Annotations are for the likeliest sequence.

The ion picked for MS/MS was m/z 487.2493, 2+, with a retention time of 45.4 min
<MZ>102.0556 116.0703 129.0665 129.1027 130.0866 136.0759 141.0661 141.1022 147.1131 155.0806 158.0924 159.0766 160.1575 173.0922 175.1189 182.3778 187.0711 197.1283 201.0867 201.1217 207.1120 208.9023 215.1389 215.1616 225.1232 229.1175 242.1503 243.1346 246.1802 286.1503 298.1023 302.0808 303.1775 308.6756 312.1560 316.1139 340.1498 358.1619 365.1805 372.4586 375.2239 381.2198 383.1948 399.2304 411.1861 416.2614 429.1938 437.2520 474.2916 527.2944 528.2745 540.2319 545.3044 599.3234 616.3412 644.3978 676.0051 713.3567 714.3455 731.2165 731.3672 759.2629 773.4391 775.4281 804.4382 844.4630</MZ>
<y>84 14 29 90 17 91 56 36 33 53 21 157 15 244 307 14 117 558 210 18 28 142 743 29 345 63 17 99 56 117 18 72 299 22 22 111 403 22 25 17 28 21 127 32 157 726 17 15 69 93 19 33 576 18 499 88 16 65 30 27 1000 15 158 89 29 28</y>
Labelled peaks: 175.1189 y1 +R | 303.1775 y2 +Q | 416.2614 y3 +L | 545.3044 y4 +E | 616.3412 y5 +A | 308.6756 y5²⁺ | 731.3672 y6 +D | 243.1346 b2 +EL | 358.1619 b3 +D | 429.1938 b4 +A | 158.0924 y1-NH3 | 286.1503 y2-NH3 | 399.2304 y3-NH3 | 527.2944 y4-H2O | 528.2745 y4-NH3 | 713.3567 y6-H2O | 714.3455 y6-NH3 | 225.1232 b2-H2O | 340.1498 b3-H2O | 411.1861 b4-H2O | 540.2319 b5-H2O | 102.0556 a1 | 215.1389 a2 | 159.0766 int. DA-CO | 173.0922 int. AE-CO | 187.0711 int. DA | 201.0867 int. AE | 201.1217 int. LD-CO | 229.1175 int. LD | 242.1503 int. LQ | 298.1023 int. DAE-H2O | 316.1139 int. DAE
Possible sequences:
#1 ELDAELQR | 99%
Mods: none; Precursor mass error: -3.7 ppm; Intensity explained: 76%; Backbone bonds with an ion: 6 of 7; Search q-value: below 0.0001

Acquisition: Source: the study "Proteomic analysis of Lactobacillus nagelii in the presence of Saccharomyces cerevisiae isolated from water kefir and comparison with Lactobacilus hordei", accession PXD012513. Sample conditions: organism: Liquorilactobacillus hordei; strain: TMW 1.1822; material: whole culture cells; treatment: none (single culture); time: 10 hour; medium: water kefir medium. Proteolysis: trypsin. Instrument used: Q Exactive HF. Fragmentation used: HCD.